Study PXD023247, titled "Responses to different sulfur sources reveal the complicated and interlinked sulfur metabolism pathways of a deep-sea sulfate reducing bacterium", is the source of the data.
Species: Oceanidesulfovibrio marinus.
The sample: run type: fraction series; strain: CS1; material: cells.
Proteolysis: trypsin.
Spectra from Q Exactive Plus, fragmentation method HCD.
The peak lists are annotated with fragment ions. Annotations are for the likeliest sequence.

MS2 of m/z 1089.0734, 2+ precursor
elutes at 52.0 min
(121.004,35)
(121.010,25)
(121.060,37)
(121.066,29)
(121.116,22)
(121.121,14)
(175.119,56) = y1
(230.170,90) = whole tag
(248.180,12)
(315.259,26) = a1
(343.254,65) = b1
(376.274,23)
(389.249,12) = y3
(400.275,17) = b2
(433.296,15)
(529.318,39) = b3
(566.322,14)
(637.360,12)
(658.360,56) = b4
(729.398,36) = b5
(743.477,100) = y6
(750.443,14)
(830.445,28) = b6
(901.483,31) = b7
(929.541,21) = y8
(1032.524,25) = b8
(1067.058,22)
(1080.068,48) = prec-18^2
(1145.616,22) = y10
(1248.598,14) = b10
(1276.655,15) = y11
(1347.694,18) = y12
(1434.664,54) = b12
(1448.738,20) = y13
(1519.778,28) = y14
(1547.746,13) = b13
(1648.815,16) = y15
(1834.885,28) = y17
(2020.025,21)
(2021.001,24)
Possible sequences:
  [TMT6plex]-LGEEATAMSEADILQTLR (firm)
Modifications: a TMT 6/10/11-plex tag on the N-terminus
Chemical formula: C89[13C]4H158N23[15N]O33S
Calculated monoisotopic mass: 2176.1248 Da
Error: +3.4 ppm
Intensity explained: 73%
Cleavages seen: 13 of 17
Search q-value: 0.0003
Protein: Cytidylate kinase (cmk, A0ABX6NG19)
Organism: Oceanidesulfovibrio marinus
Observed mass: 2176.132 Da
Order not shown by the fragments: S9-E10, A11-D12, L14-Q15, T16-L17